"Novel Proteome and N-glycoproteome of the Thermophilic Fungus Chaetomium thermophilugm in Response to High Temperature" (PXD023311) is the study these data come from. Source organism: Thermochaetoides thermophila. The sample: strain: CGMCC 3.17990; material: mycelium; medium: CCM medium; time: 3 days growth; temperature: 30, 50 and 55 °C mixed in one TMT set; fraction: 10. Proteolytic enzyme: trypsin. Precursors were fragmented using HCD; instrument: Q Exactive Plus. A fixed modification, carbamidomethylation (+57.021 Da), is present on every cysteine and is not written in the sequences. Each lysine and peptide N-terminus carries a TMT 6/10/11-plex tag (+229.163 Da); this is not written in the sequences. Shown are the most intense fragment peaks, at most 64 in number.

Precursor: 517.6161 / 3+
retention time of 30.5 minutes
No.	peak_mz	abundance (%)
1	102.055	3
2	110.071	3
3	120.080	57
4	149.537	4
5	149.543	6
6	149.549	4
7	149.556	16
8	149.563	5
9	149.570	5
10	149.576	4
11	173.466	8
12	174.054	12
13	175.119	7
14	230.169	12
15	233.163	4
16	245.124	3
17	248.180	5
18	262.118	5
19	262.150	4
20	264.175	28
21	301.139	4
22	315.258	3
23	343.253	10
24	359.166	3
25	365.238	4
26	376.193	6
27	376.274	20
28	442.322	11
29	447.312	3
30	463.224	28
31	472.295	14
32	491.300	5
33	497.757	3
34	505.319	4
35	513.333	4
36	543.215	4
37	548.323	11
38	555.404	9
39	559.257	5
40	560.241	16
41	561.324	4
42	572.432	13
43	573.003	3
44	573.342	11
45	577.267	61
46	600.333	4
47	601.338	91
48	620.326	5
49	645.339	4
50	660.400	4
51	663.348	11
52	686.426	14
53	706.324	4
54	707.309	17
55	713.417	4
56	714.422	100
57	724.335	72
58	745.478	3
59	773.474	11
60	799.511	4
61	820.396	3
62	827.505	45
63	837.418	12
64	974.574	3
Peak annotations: 175.119 = y1; 262.150 = y2; 376.193 = y3; 463.224 = y4; 577.267 = y5; 724.335 = y6; 837.418 = y7; 343.253 = b1; 472.295 = b2; 601.338 = b3; 714.422 = b4; 827.505 = b5; 974.574 = b6; 245.124 = y2-NH3; 359.166 = y3-NH3; 559.257 = y5-H2O; 560.241 = y5-NH3; 706.324 = y6-H2O; 707.309 = y6-NH3; 820.396 = y7-NH3; 315.258 = a1; 573.342 = a3; 686.426 = a4; 799.511 = a5; 262.118 = int. FN; 102.055 = Imm-E; 120.080 = Imm-F; 230.169 = tag ion
Best match: IEELLFNSNSR (confidence 0.99)
Chemical formula: C65[13C]4H112N17[15N]O22; Mass error: -2.5 ppm; Intensity explained: 71%; Bonds covered: 10 of 10; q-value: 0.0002; Organism: Chaetomium thermophilum; Residues whose order the peaks leave open: none